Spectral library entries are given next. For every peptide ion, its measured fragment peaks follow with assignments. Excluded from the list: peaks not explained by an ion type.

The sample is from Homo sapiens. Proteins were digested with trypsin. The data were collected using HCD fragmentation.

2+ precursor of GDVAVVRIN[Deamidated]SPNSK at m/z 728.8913
129.102 33 y1-H2O
130.086 14 y1-NH3
147.113 26 y1
212.103 11 PN internal
234.145 30 y2
272.125 26 b3
343.164 21 b4
442.229 17 b5
445.242 39 y4
484.290 11 VRIN[Deamidated] internal
532.273 94 y5
593.327 14 y11++
642.866 72 y12++
647.295 18 y6
697.393 20 b7
719.887 26 p-H2O++
720.384 26 p-NH3++
810.475 13 b8
925.510 100 b9
998.526 6 y9-NH3
1012.541 38 b10
1015.556 21 y9
1185.651 6 y11
1223.633 7 b12
Conf.: 0.99